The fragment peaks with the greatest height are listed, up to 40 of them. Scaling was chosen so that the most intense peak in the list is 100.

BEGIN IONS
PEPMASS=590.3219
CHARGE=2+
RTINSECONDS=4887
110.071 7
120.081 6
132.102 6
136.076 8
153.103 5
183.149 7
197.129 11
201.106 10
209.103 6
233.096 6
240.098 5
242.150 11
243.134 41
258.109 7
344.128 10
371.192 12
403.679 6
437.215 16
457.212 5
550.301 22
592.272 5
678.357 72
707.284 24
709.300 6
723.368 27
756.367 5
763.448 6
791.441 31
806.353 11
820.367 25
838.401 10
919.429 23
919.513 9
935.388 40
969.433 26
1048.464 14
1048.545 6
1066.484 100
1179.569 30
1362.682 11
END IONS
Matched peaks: y1 at 132.102, b2 at 209.103, b4 at 437.215, b5 at 550.301, b6 at 678.357, b7 at 791.441, b9 at 1048.545, y2-H2O at 243.134, y3-H2O at 371.192, a7 at 763.448, Imm-H at 110.071
Ranking:
  HAVEIQIQEL, 0.99
Elemental formula: C52H86N14O17
Monoisotopic mass: 1178.6295 Da
Share of listed intensity explained: 33%
Backbone bonds with an ion: 6 of 9
From protein: ATP-dependent DNA helicase Q1 (RECQL, P46063)
Species: Homo sapiens
Measured neutral mass: 1178.629 Da
Residues whose order the peaks leave open: H1-A2, V3-E4, Q8-E9
Probable second peptide in the scan: IPMDPEHVEL (2+, m/z 590.29): b4 at 457.212, y6 at 723.368, b7 at 820.367, b8 at 919.429, y8 at 969.433, y9 at 1066.484

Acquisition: The sample originates from Homo sapiens. Experimental condition: material: primary tumor tissue (rectum); clinical group: rectum adenocarcinoma; extract: HLA class I peptides (W6/32 immunoprecipitation). Enzyme: none (no digestion step). The instrument in this experiment was Orbitrap Ascend.